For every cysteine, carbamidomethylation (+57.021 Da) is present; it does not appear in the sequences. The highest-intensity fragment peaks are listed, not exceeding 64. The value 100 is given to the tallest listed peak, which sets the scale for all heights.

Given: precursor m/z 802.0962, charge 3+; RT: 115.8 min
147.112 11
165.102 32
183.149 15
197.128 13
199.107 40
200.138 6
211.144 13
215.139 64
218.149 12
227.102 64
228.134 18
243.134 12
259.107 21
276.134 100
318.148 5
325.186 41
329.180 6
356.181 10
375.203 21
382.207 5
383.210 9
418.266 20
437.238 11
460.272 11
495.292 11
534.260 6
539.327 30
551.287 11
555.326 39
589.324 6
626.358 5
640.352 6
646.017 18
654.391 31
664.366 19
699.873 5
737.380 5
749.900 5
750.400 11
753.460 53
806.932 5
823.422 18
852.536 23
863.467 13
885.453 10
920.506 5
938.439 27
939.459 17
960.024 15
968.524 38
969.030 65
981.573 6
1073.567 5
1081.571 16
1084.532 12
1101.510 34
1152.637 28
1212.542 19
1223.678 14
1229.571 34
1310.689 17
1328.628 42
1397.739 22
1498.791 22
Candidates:
  ELPEPLNLTSSAGNEVVVHSALK - very strong
Mods: none | Chemical formula: C105H174N28O36 | Error: +0.9 ppm | Cleavages seen: 15 of 22 | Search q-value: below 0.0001 | Source protein: Putative glutamate--cysteine ligase (gshA, Q6MH05) | Taxon: Bdellovibrio bacteriovorus | Precursor neutral mass: 2403.267 Da | Order not shown by the fragments: E1-L2, P3-E4, P5-L6, N7-L8, G13-N14, S20-L22
Annotation:
- y1, 147.11
- y4, 418.27
- y5, 555.33
- y6, 654.39
- y7, 753.46
- y8, 852.54
- y9, 981.57
- y11, 1152.64
- y12, 1223.68
- y13, 1310.69
- y14, 1397.74
- y15, 1498.79
- y15^2, 749.90
- y17^2, 863.47
- y19^2, 968.52
- y21^2, 1081.57
- b2, 243.13
- y19-17^2, 960.02
- a2, 215.14
- internal PLN, 325.19
- internal NLT, 329.18
- internal LPEP, 437.24
- internal PEPLN, 551.29
- internal PEPLNL, 664.37
- y19^2 iso1, 969.03
Apparently also in the isolation window: FQVQYDSFELEAK (2+), giving y2 218.15, b2 276.13, b3 375.20, y7 823.42, y9 1101.51, y10 1229.57, y11 1328.63

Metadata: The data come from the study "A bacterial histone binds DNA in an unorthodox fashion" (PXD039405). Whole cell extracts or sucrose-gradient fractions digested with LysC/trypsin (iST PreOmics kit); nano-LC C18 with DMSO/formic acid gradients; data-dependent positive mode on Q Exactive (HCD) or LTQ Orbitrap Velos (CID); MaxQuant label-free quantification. Recorded for this sample: organism: Bdellovibrio bacteriovorus; material: cells; extract: whole cell extract; method: Q Exactive, HCD, 120 min gradient. Digestion enzyme: trypsin. Fragment ions were generated by HCD.